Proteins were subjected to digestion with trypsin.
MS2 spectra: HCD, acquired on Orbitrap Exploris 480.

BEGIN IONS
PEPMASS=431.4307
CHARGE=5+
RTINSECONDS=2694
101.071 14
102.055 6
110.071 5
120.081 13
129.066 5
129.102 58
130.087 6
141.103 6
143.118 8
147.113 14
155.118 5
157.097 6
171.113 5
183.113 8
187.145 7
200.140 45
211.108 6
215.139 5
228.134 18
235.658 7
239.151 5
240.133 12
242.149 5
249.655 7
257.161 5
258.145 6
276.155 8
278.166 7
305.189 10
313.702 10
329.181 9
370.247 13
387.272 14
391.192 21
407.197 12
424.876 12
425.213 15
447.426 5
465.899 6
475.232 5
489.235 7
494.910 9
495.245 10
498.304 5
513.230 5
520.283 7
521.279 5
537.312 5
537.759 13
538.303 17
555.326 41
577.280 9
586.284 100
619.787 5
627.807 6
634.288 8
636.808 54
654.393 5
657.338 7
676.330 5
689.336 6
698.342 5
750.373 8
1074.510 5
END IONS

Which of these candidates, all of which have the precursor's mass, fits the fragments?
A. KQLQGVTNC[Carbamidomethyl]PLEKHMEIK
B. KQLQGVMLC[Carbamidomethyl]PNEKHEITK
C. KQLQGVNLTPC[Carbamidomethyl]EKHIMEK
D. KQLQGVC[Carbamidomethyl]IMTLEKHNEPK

The answer is KQLQGVNLTPC[Carbamidomethyl]EKHIMEK, option C. Totals of matched b and y ions: 11 for A, 9 for B, 19 for C and 9 for D.

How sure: secure, 99%
Fragment matches: {"586.28": "y9++", "129.10": "y1-H2O", "636.81": "y10++", "200.14": "int(NL-CO)", "555.33": "b5", "391.19": "y9+++", "228.13": "int(NL)", "538.30": "b5-NH3", "425.21": "y10+++ M+1", "147.11": "y1", "101.07": "imm. Q", "537.76": "y8++", "120.08": "b2-H2O++", "370.25": "b3", "424.88": "y10+++", "240.13": "b2-NH3", "407.20": "y3", "577.28": "y9-H2O++", "329.18": "int(NLT)", "750.37": "y12++", "276.16": "y2", "249.66": "b4++", "657.34": "y5", "520.28": "y4", "278.17": "b5++", "187.15": "int(LT-CO)", "102.06": "imm. E", "157.10": "int(GV)", "627.81": "y10-H2O++", "130.09": "y1-NH3", "258.15": "y2-H2O", "654.39": "b6", "537.31": "b5-H2O", "215.14": "int(LT)", "257.16": "b2", "110.07": "imm. H", "239.15": "b2-H2O", "1074.51": "y8", "242.15": "int(QL)", "498.30": "b4"}